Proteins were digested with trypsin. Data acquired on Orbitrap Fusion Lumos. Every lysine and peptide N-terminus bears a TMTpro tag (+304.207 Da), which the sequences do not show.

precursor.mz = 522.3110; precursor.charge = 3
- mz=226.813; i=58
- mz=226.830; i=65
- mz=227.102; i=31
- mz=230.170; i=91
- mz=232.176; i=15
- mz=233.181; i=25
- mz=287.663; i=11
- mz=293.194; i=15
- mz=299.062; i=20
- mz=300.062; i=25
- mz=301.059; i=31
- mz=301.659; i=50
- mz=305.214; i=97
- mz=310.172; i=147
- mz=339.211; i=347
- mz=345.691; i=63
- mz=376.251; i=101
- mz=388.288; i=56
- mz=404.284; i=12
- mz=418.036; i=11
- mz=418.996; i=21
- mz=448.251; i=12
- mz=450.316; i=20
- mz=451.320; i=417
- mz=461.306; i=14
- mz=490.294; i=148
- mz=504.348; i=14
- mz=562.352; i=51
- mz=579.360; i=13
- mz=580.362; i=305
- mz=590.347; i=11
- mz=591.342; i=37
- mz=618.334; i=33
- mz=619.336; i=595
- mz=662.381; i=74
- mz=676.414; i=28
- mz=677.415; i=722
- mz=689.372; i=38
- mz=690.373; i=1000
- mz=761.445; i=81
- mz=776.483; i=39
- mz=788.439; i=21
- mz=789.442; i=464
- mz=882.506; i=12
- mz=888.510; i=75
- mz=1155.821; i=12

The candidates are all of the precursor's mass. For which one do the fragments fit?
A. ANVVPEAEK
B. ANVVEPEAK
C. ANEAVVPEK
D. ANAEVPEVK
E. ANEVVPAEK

C fits best.

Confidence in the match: firm
Peaks accounted for: 227.102 PE internal; 305.214 cleaved tag; 339.211 y3²⁺; 376.251 b1; 451.320 y1; 490.294 b2; 562.352 y2-H2O; 580.362 y2; 591.342 a3; 619.336 b3; 662.381 a4; 677.415 y3; 690.373 b4; 761.445 a5; 776.483 y4; 789.442 b5; 888.510 b6